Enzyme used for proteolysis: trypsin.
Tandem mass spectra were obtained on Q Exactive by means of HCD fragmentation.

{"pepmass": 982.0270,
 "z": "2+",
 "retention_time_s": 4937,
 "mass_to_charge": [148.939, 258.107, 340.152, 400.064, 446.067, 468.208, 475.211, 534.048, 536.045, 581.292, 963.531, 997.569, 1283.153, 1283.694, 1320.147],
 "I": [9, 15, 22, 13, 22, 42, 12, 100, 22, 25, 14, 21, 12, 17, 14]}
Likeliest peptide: (-17.03)-QVEQLVTANPQIDAAALAK
Estimated confidence: very likely, 90%
Modified residues: cyclisation to pyroglutamate on the N-terminus; Elemental formula: C86H143N23O29; Matched intensity: 40%; Bond coverage: 5 of 18; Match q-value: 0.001
Ions assigned: y10 (997.569), y13 (1283.694), b3 (340.152), b4 (468.208), b5 (581.292), int(DAA) (258.107)